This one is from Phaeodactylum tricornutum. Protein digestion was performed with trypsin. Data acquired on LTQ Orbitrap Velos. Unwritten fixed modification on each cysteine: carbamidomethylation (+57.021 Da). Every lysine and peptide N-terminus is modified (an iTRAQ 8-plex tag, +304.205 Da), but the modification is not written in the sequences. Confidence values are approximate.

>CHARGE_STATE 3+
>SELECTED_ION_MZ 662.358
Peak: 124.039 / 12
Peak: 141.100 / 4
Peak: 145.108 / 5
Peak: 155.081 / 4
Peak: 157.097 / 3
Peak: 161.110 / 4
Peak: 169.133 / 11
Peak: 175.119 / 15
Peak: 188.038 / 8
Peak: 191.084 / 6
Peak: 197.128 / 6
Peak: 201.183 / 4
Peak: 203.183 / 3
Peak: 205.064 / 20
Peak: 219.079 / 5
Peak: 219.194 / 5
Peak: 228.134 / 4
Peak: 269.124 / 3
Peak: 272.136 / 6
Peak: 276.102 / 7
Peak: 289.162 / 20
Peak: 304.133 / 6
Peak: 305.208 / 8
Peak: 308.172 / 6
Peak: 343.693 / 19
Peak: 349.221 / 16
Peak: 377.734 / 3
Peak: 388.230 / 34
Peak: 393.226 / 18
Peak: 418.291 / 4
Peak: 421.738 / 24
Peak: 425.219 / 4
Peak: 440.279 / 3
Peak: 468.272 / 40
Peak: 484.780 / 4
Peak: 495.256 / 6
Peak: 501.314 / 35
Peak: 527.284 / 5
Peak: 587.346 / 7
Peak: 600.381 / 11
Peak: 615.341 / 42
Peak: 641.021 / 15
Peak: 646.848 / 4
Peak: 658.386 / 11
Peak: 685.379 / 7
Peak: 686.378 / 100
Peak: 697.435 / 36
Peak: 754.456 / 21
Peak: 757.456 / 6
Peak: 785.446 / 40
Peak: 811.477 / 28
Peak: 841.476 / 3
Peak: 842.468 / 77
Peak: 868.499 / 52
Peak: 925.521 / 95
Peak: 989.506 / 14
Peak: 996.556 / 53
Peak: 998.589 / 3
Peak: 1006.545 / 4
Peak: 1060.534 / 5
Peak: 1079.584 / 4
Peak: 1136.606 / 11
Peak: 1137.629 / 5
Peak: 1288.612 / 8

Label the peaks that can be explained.
686.378 b3 | 925.521 y10 | 842.468 b5 | 996.556 y11 | 868.499 y9 | 615.341 b2 | 785.446 b4 | 468.272 b1 | 697.435 y6 | 501.314 y4 | 388.230 y3 | 811.477 y8 | 754.456 y7 | 205.064 int(GM[Oxidation]) | 289.162 y2 | 349.221 y6^2+ | 175.119 y1 | 641.021 precursor-CH4SO^3+ | 989.506 b6 | 169.133 int(PV-CO) | 658.386 a3 | 600.381 y5 | 587.346 a2 | 276.102 int(GM[Oxidation]A) | 272.136 y2-NH3 | 191.084 int(M[Oxidation]A-CO) | 757.456 a4 | 304.133 int(VGM[Oxidation]) | 197.128 int(PV) | 219.079 int(M[Oxidation]A) | 1060.534 b7 | 155.081 int(GP) | 228.134 int(AVG) | 440.279 a1 | 157.097 int(VG) | 269.124 int(GGGP) | 377.734 y7^2+

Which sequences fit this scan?
YFAVGM[Oxidation]AGGGGPVIVNR (99%)